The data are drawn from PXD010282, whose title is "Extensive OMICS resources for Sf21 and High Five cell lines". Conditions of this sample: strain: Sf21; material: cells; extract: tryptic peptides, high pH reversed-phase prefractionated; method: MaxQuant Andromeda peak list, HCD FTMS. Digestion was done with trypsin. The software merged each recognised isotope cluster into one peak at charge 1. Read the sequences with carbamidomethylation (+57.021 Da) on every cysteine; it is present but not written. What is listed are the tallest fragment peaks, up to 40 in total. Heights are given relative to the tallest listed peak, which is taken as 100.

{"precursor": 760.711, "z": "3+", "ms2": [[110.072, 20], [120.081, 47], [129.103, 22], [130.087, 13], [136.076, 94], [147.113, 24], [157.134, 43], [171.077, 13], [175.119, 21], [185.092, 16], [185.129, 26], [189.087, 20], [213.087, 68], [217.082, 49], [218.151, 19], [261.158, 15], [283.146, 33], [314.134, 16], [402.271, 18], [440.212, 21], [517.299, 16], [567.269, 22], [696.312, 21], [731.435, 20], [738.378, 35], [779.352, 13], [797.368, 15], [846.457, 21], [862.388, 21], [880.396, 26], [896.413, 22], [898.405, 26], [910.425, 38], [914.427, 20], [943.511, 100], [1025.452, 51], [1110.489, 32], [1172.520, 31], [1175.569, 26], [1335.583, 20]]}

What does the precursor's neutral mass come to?
Taking the proton mass 1.00728 off the m/z and then multiplying by 3 gives 2279.111 Da.

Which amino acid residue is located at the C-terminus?
Lysine, symbol K.

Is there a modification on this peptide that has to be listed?
No.

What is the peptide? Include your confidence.
MAVHQETTPDLNPDTLDALAK
Certainty: 99%
Lower-ranked matches: none

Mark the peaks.
y1 147.113, y2 218.151, y4 402.271, y5 517.299, y7 731.435, y8 846.457, y9 943.511, b5 567.269, b6 696.312, b7 797.368, b8 898.405, b10 1110.489, y1-H2O 129.103, y1-NH3 130.087, b7-H2O 779.352, b8-H2O 880.396, int(TPD) 314.134, int(PDLN) 440.212, imm. H 110.072

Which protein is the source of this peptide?
Programmed cell death 6-interacting protein (LOC118270106, A0A9R0D651, Spodoptera frugiperda), residues 165 to 185; number of other genes with the same peptide: 1.

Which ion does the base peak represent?
The peak at m/z 943.511 belongs to y9, i.e. the last 9 residues (PDTLDALAK), charge 1+.

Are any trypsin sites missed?
None were missed.